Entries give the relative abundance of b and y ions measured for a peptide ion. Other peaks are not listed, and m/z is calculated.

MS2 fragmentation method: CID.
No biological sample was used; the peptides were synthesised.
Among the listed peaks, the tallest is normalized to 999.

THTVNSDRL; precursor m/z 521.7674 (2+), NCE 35
239.114 583 b2
288.203 125 y2
340.162 125 b3
439.230 42 b4
456.220 500 b8^2+
471.244 125 y8^2+
490.262 166 y4
604.305 208 y5
703.373 333 y6
755.332 83 b7
804.421 999 y7

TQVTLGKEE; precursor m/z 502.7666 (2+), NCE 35
148.060 20 y1
230.114 579 b2
277.103 30 y2
288.155 20 y5^2+
329.182 290 b3
388.213 20 y7^2+
405.198 60 y3
429.240 70 b8^2+
430.230 120 b4
452.243 40 y8^2+
462.219 480 y4
543.314 160 b5
575.304 190 y5
600.335 40 b6
676.351 759 y6
728.430 90 b7
775.420 999 y7
857.473 200 b8

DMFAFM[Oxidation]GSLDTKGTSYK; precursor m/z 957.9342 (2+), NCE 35
394.143 125 b3
397.208 125 y3
465.180 250 b4
498.256 125 y4
555.277 437 y5
578.796 62 y11^2+
612.249 250 b5
652.314 187 y12^2+
683.372 250 y6
725.848 187 y13^2+
759.284 250 b6
761.366 562 y14^2+
784.420 999 y7
803.350 312 b15^2+
816.305 125 b7
834.901 624 y15^2+
884.881 187 b16^2+
899.447 437 y8
900.421 812 y16^2+
903.338 125 b8
1012.531 250 y9
1016.422 62 b9
1099.563 312 y10
1131.448 250 b10
1156.584 812 y11
1232.496 125 b11
1303.620 375 y12
1450.688 250 y13
1518.660 62 b14
1521.725 125 y14
1605.692 62 b15

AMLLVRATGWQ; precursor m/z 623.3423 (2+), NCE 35
203.085 40 b2
316.169 140 b3
333.156 110 y2
390.177 280 y3
429.253 120 b4
465.761 10 y8^2+
491.225 140 y4
522.303 200 y9^2+
528.321 150 b5
550.308 100 b10^2+
562.262 150 y5
587.824 30 y10^2+
684.423 190 b6
718.363 300 y6
755.460 210 b7
817.432 280 y7
856.507 999 b8
913.529 230 b9
930.516 160 y8
1043.600 90 y9
1099.608 430 b10

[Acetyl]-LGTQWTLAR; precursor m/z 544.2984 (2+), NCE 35
175.119 160 y1
213.123 999 b2
230.648 40 y4^2+
246.156 240 y2
314.171 170 b3
359.240 270 y3
387.716 40 y6^2+
438.240 150 y7^2+
442.230 110 b4
460.288 270 y4
466.751 569 y8^2+
628.309 320 b5
646.367 430 y5
729.357 260 b6
774.426 240 y6
842.441 170 b7
875.473 689 y7
913.478 280 b8
932.495 90 y8

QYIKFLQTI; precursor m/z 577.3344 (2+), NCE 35
233.150 926 y2
292.129 309 b2
361.208 745 y3
405.213 309 b3
431.773 54 y7^2+
461.263 73 b7^2+
474.292 182 y4
511.787 963 b8^2+
513.305 36 y8^2+
533.308 182 b4
621.361 454 y5
680.377 54 b5
749.456 999 y6
793.461 327 b6
862.540 708 y7
921.519 654 b7
1022.567 145 b8
1025.603 36 y8

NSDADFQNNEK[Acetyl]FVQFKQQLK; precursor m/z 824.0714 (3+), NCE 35
317.109 60 b3
388.255 60 y3
396.242 10 y6^2+
460.272 30 y7^2+
503.173 80 b5
509.806 40 y8^2+
516.314 30 y4
583.340 50 y9^2+
644.409 30 y5
650.242 60 b6
668.393 80 y10^2+
726.805 20 b12^2+
732.914 40 y11^2+
776.339 10 b13^2+
778.300 50 b7
789.936 110 y12^2+
791.477 30 y6
846.957 669 y13^2+
892.343 10 b8
910.986 649 y14^2+
919.536 20 y7
984.521 809 y15^2+
1006.386 20 b9
1042.034 999 y16^2+
1077.553 769 y17^2+
1106.009 10 b18^2+
1135.429 869 b10
1162.551 20 b19^2+
1178.582 20 y19^2+
1305.534 20 b11
1551.671 10 b13

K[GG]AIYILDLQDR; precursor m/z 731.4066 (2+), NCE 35
290.146 30 y2
314.182 170 b2
352.211 50 b5^2+
408.753 40 b6^2+
418.204 90 y3
427.266 539 b3
531.289 320 y4
590.330 260 b4
646.315 360 y5
703.414 420 b5
759.400 579 y6
816.498 210 b6
872.484 430 y7
931.525 140 b7
1035.547 999 y8
1044.609 70 b8
1148.631 500 y9
1172.667 30 b9
1219.668 50 y10
1287.694 30 b10

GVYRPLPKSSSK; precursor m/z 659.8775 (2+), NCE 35
234.145 77 y2
320.160 38 b3
321.177 96 y3
343.703 38 b6^2+
373.724 58 y7^2+
408.209 346 y4
476.262 461 b4
500.301 307 y9^2+
536.304 115 y5
543.309 58 b10^2+
573.314 135 b5
581.833 115 y10^2+
586.825 423 b11^2+
631.367 577 y11^2+
633.357 845 y6
686.398 999 b6
783.451 77 b7
843.493 230 y8
911.546 749 b8
998.578 135 b9
999.595 58 y9
1085.610 96 b10
1172.642 96 b11

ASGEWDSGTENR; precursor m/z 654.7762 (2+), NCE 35
289.162 90 y2
345.140 130 b4
418.204 90 y3
482.710 50 y8^2+
519.252 70 y4
531.220 160 b5
547.231 10 y9^2+
575.742 999 y10^2+
576.274 420 y5
619.258 50 y11^2+
646.247 450 b6
663.306 330 y6
733.279 70 b7
778.333 519 y7
790.300 30 b8
891.348 30 b9
964.412 509 y8
1020.391 40 b10
1093.454 20 y9
1134.433 20 b11
1150.476 40 y10

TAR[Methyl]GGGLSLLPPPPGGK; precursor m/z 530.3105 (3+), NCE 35
325.187 500 y7^2+
381.729 30 y8^2+
400.230 10 b4
414.240 170 b9^2+
455.261 20 y5
457.252 160 b5
470.782 999 b10^2+
519.309 50 b11^2+
552.314 40 y6
649.367 889 y7
762.451 20 y8
827.473 70 b9
940.557 160 b10

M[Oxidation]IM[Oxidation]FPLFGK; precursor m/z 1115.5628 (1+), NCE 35
351.203 80 y3
408.162 80 b3
464.287 10 y4
555.231 90 b4
561.340 999 y5
652.283 90 b5
708.408 400 y6
765.367 210 b6
855.443 270 y7
912.436 440 b7
968.527 40 y8
969.457 190 b8

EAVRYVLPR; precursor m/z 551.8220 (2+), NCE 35
175.119 77 y1
201.087 538 b2
228.632 845 b4^2+
272.172 154 y2
385.256 154 y3
402.248 38 y6^2+
451.782 38 y7^2+
456.257 115 b4
484.324 192 y4
487.301 999 y8^2+
647.388 423 y5
718.388 115 b6
803.489 77 y6
831.472 500 b7
928.525 115 b8